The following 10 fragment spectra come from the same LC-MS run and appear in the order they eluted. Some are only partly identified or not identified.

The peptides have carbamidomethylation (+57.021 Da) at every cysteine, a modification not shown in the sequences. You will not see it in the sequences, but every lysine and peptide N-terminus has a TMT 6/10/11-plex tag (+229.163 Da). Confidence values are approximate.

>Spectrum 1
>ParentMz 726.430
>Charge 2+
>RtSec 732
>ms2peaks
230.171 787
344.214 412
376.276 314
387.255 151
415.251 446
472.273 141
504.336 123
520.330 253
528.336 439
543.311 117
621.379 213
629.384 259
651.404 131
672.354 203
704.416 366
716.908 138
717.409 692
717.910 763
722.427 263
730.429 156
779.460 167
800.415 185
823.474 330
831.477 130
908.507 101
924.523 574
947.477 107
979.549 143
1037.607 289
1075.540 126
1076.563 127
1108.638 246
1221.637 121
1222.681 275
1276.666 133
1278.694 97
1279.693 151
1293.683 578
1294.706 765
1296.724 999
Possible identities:
1. NALTTTTGSK 99%
What each peak is: whole tag 230.171; b1 344.214; y1 376.276; a2 387.255; b2 415.251; y3 520.330; b3 528.336; y4 621.379; b4 629.384; y5-H2O 704.416; prec-NH3^2+ 717.910; y5 722.427; b5 730.429; y6 823.474; b6 831.477; y7 924.523; y8 1037.607; y9 1108.638

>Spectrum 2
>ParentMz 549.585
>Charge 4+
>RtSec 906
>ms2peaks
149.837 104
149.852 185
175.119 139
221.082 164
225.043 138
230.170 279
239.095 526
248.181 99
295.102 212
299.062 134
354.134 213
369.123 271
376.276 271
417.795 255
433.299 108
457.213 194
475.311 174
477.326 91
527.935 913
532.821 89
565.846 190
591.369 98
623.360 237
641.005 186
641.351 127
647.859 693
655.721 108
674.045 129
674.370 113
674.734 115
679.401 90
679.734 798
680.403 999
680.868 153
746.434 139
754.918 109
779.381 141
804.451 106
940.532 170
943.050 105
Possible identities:
1. KVSELDDDKTK selected as M+1 99%
What each peak is: whole tag 230.170; y1 376.276; y3^2+ 417.795; y4^2+ 475.311; y2 477.326; y5^2+ 532.821; b6^2+ 565.846; b7^2+ 623.360; b8^2+ 680.868; y9^2+ 754.918; y10^2+ 804.451

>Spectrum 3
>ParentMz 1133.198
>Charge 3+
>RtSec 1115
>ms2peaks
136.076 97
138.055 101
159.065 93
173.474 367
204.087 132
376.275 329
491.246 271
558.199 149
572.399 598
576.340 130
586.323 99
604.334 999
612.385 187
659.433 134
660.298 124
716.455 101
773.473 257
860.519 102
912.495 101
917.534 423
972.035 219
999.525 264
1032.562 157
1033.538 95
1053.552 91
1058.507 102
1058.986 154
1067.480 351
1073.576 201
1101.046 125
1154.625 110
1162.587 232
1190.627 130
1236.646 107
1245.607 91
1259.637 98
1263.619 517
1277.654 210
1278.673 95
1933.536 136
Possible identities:
1. CTLPPGGSYTPGACGDGGGQSGTDGSGGSPVK selected as M+1 95%
What each peak is: Imm-Y 136.076; y1 376.275; b2 491.246; internal PGACGD 558.199; y3 572.399; a3 576.340; b3-H2O 586.323; b3 604.334; y4 659.433; y5 716.455; y6 773.473; y7 860.519; b7 912.495; y8 917.534; b8 999.525; y9 1032.562; y22-NH3^2+ 1058.986; y22^2+ 1067.480; b9 1162.587; y11 1190.627; b10-H2O 1245.607; y12-H2O 1259.637; b10 1263.619; y12 1277.654

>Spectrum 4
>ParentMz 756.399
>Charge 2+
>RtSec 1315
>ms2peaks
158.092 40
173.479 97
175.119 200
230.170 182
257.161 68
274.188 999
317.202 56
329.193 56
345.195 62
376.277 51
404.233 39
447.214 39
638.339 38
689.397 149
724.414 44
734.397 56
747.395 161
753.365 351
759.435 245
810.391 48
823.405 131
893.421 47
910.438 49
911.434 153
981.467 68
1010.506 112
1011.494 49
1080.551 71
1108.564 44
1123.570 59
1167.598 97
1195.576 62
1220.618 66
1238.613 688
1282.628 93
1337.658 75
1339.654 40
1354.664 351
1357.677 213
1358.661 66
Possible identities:
1. SSSFDGTVLDVR 99%
What each peak is: y1-NH3 158.092; y1 175.119; whole tag 230.170; y2-NH3 257.161; y2 274.188; b1 317.202; b2 404.233; b4 638.339; prec-H2O^2+ 747.395; b5 753.365; y7 759.435; b6 810.391; b7-H2O 893.421; b7 911.434; b8 1010.506; y10 1108.564; b9 1123.570; y11 1195.576; b10-H2O 1220.618; b10 1238.613; b11 1337.658

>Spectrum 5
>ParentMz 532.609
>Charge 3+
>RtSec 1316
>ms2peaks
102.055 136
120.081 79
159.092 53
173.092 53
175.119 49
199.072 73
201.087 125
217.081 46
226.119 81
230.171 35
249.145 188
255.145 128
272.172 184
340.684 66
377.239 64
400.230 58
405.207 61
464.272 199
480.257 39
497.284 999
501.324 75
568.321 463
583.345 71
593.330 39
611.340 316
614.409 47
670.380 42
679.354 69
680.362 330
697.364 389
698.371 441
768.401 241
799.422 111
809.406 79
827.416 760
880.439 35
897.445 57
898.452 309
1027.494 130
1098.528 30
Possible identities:
1. FSFSEAEAPQPR selected as M+1 99%
What each peak is: Imm-E 102.055; Imm-F 120.081; internal EA-CO 173.092; y1 175.119; internal SE-H2O 199.072; internal EA 201.087; internal SE 217.081; internal PQ 226.119; whole tag 230.171; y4^2+ 249.145; y2-NH3 255.145; y2 272.172; b1 377.239; y3 400.230; b2 464.272; y4-NH3 480.257; y4 497.284; y5 568.321; a3 583.345; b3-H2O 593.330; b3 611.340; a4 670.380; y6-H2O 679.354; b4-H2O 680.362; y6 697.364; b4 698.371; y7 768.401; a5 799.422; b5-H2O 809.406; b5 827.416; b6-H2O 880.439; y8 897.445; b6 898.452; b7 1027.494; b8 1098.528

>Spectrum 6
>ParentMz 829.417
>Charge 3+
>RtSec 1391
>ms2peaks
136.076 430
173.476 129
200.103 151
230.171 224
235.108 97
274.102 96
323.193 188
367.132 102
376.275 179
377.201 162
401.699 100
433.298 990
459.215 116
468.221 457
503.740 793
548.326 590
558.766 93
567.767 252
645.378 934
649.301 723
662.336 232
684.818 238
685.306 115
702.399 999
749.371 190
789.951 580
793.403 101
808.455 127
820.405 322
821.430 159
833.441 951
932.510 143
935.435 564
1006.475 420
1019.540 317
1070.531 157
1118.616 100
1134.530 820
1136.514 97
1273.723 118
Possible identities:
1. M(+15.99)PSTSADAQYAVSVMGPN(+0.98)GK 99%
What each peak is: Imm-Y 136.076; internal AQ 200.103; whole tag 230.171; internal YA 235.108; internal SAD 274.102; y4^2+ 323.193; y1 376.275; b1 377.201; y2 433.298; y3 548.326; y4 645.378; b4 662.336; y5 702.399; b5 749.371; b6 820.405; y6 833.441; y7 932.510; b7 935.435; b8 1006.475; y8 1019.540; b9-CH4SO 1070.531; y9 1118.616; b9 1134.530

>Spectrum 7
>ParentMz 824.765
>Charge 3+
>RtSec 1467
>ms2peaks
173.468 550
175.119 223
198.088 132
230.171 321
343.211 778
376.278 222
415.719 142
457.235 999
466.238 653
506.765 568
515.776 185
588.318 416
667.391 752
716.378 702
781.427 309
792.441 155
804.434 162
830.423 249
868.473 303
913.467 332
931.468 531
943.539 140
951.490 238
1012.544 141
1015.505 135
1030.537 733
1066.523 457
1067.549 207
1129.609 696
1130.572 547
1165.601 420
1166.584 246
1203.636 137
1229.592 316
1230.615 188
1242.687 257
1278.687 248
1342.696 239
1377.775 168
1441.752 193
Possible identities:
1. ETGAQNTVVIVDM(+15.99)SNPLNPAR selected as M+1 99%
What each peak is: y1 175.119; whole tag 230.171; y3 343.211; b4 588.318; y6 667.391; b5 716.378; y7 781.427; b6 830.423; y8 868.473; b7-H2O 913.467; b7 931.468; b8-H2O 1012.544; y9 1015.505; b8 1030.537; y10-CH4SO 1066.523; b9 1129.609; y11-CH4SO 1165.601; y11 1229.592; b10 1242.687; y12-CH4SO 1278.687; y12 1342.696; y13 1441.752

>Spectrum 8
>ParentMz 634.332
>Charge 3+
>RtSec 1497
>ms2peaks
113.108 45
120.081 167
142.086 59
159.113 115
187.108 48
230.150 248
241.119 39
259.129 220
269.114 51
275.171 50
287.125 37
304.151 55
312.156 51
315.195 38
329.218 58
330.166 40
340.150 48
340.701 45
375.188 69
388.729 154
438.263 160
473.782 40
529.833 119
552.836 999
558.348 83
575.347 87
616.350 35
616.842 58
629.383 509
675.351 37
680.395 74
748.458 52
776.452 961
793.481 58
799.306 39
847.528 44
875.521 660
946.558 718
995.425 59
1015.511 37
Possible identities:
1. HVVDLIPVYDN(+0.98)CAR 35%
What each peak is: b4^2+ 340.701; b4 680.395; b5 793.481; y6 799.306; y8 995.425

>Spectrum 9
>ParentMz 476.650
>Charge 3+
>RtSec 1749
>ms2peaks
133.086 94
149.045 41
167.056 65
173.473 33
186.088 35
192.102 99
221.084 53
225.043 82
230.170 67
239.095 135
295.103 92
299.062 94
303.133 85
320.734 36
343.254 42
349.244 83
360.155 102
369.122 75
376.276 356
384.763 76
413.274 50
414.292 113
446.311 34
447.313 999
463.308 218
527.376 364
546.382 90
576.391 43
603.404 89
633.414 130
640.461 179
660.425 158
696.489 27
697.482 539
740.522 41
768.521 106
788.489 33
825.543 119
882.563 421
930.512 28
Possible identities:
1. LALLGAGGVAK 99%
What each peak is: internal GAG 186.088; whole tag 230.170; b1 343.254; y1 376.276; b2 414.292; y2 447.313; b3 527.376; y3 546.382; y4 603.404; b4 640.461; y5 660.425; b5 697.482; a6 740.522; b6 768.521; y7 788.489; b7 825.543; b8 882.563

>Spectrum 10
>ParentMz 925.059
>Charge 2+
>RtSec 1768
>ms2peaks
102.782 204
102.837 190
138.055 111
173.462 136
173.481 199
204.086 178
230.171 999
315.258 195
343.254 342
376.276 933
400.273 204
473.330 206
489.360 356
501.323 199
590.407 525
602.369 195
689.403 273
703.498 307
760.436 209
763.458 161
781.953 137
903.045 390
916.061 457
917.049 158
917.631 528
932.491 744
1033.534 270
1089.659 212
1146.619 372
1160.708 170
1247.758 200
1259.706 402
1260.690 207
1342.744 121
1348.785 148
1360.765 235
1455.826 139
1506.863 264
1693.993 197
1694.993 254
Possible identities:
1. LGTTSAGDTLLTIK 99%
What each peak is: whole tag 230.171; a1 315.258; b1 343.254; y1 376.276; b2 400.273; a3 473.330; y2 489.360; b3 501.323; y3 590.407; b4 602.369; b5 689.403; y4 703.498; b6 760.436; prec-H2O^2+ 916.061; y6 917.631; b8 932.491; b9 1033.534; y8 1089.659; b10 1146.619; y9 1160.708; y10 1247.758; b11 1259.706; b12-H2O 1342.744; y11 1348.785; b12 1360.765; b13-H2O 1455.826; y13 1506.863

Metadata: Species: Chlamydomonas reinhardtii. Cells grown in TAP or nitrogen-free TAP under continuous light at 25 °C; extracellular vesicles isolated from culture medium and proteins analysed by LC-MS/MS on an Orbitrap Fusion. Sample details: material: extracellular vesicles from culture medium. The enzyme used for digestion was trypsin. Acquisition details: instrument Orbitrap Fusion, fragmentation HCD.